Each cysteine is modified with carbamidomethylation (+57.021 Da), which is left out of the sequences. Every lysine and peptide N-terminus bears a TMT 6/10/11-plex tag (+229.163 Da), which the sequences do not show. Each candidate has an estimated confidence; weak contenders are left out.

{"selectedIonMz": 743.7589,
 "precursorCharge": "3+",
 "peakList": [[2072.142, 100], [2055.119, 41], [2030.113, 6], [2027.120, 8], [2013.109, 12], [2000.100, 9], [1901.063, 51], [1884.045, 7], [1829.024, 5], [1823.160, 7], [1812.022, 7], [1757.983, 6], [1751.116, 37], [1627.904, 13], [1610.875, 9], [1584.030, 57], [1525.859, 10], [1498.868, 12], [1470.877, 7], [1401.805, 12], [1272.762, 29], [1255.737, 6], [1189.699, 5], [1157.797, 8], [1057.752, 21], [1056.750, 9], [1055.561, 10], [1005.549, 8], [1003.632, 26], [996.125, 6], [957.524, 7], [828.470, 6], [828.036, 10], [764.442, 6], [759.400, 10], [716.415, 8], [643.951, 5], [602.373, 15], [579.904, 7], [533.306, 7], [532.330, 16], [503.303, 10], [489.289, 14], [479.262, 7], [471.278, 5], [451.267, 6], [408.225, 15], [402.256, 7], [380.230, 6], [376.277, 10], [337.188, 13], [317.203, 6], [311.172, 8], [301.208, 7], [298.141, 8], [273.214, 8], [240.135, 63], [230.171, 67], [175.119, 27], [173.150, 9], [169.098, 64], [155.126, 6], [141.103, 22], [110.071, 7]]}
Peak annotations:
230.171 → cleaved tag
1272.762 → y9
175.119 → y1
602.373 → b4
489.289 → b3
1627.904 → y12
1401.805 → y10
759.400 → y7
1610.875 → y12-NH3
533.306 → y5
1470.877 → b9
1812.022 → y14
317.203 → b1
1255.737 → y9-NH3
828.470 → b6
471.278 → b3-H2O
Leading candidate: STALPEEKRPETAVSR
Chance of being right: 99%
Modifications: only the fixed ones
Formula: C90[13C]8H167N25[15N]2O31
Precursor mass error: +0.8 ppm
Bonds covered: 9 of 15
Protein: Capping protein-inhibiting regulator of actin dynamics (CRACD, Q6ZU35)
Species: Homo sapiens
Neutral mass: 2228.255 Da
Residues whose order the peaks leave open: P5-E6, K8-R9, P10-E11, T12-S15

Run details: Taxon: Homo sapiens. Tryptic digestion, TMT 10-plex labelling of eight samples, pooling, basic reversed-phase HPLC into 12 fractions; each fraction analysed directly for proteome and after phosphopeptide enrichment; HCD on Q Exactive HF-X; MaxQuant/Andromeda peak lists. Recorded for this sample: strain: iPSC line with NKX2-1 GFP and SFTPC tdTomato reporters; material: iPSC-derived alveolar epithelial type 2 cells; genotype: doxycycline-inducible KRAS G12D in AAVS1; extract: whole proteome; tmt mix: doxycycline vs vehicle. Peptides were produced with trypsin as the protease. Instrument of acquisition: Q Exactive HF-X. Peaks come from MaxQuant's processed lists, in which most multiply charged fragments are given as 1+.